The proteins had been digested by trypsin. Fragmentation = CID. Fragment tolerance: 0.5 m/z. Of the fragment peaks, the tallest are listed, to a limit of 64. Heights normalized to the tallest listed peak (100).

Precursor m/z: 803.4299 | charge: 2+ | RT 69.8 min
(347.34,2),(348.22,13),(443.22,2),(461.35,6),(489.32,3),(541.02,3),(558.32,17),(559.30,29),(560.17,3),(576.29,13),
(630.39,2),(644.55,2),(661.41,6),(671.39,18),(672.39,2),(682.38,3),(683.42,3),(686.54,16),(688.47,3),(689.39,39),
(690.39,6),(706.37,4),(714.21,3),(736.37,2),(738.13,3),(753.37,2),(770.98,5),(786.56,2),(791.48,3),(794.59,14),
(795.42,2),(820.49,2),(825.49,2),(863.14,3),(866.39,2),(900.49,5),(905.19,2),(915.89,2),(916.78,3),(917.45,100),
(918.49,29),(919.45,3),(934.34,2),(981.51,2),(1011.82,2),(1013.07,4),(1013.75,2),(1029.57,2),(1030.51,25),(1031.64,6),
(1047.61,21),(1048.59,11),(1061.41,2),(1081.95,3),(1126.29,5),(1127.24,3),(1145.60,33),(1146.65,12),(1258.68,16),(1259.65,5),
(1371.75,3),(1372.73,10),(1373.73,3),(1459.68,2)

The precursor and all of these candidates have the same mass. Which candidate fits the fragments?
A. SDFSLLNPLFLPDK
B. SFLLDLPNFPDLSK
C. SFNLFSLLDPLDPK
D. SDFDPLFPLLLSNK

Option B.

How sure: 99%
Identified fragments: 347.34 is y3, 348.22 is b3, 443.22 is b4-H2O, 461.35 is b4, 558.32 is b5-H2O, 559.30 is y5, 560.17 is y5+i, 576.29 is b5, 661.41 is a6, 671.39 is b6-H2O, 686.54 is y12(2+), 688.47 is y6-H2O, 689.39 is b6, 690.39 is b6+i, 706.37 is y6, 786.56 is b7, 794.59 is precursor-H2O(2+), 820.49 is y7, 917.45 is y8, 918.49 is y8+i, 1029.57 is b9-H2O, 1030.51 is y9 or b9-NH3, 1047.61 is b9, 1048.59 is b9+i, 1145.60 is y10, 1146.65 is y10+i, 1258.68 is y11, 1259.65 is b11, 1371.75 is y12, 1372.73 is b12, 1373.73 is b12+i, 1459.68 is b13